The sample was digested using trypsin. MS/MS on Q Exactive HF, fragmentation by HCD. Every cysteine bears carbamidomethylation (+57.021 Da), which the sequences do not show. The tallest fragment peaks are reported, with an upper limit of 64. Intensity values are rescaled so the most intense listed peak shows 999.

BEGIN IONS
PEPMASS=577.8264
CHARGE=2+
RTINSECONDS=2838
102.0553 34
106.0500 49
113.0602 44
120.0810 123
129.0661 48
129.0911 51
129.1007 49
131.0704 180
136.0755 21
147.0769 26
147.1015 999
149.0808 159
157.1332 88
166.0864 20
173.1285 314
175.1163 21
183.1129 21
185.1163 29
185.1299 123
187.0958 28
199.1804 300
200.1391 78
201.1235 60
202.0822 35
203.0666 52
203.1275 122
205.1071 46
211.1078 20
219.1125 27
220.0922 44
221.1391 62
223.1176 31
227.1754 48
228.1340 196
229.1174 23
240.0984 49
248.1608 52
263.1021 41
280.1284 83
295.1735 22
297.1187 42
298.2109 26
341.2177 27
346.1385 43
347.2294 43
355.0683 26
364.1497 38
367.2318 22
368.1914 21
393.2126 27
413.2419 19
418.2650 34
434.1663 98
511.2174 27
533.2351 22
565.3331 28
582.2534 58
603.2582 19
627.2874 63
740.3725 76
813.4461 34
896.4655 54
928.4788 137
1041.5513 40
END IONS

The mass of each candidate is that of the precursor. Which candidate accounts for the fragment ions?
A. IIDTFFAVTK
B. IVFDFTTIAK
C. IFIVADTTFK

Answer: A, IIDTFFAVTK.

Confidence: 0.99
Ions assigned: 120.0810: imm(F); 129.1007: y1-H2O; 199.1804: a2; 227.1754: b2; 248.1608: y2; 347.2294: y3; 418.2650: y4; 565.3331: y5; 813.4461: y7; 928.4788: y8; 1041.5513: y9